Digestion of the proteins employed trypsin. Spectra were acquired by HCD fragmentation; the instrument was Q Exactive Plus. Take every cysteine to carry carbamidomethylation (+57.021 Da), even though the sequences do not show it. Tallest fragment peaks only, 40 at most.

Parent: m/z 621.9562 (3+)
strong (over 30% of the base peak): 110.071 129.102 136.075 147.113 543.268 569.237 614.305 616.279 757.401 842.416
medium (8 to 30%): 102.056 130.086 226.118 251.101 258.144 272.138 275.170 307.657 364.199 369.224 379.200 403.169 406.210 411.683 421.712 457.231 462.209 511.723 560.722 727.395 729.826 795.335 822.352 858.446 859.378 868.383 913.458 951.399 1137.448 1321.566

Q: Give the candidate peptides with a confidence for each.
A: KGDKDYDEADLAHMQK
How sure: 99%

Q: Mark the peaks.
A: 102.056: immonium E; 110.071: immonium H; 129.102: y1-H2O; 130.086: y1-NH3; 136.075: immonium Y; 147.113: y1; 258.144: y2-NH3; 272.138: y4^2; 275.170: y2; 307.657: y5^2; 364.199: y6^2; 403.169: b7-NH3^2; 406.210: y3; 411.683: b7^2; 421.712: y7^2; 457.231: y8^2; 511.723: b9^2; 543.268: y4; 560.722: b10-NH3^2; 569.237: b10^2; 614.305: y5; 616.279: prec-NH3^3; 727.395: y6; 729.826: b13^2; 822.352: b7; 842.416: y7; 859.378: b15^2; 868.383: y15^2; 913.458: y8; 951.399: b8

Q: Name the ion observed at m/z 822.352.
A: The ion observed at m/z 822.352 is b7. It represents the first 7 residues (KGDKDYD), charge 1+.

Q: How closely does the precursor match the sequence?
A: Computed m/z 621.9562, giving -0.1 ppm error.

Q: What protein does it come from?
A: Translation machinery associated TMA7 (AXG93_2752s2150, A0A176VTQ7), residues 17 to 32.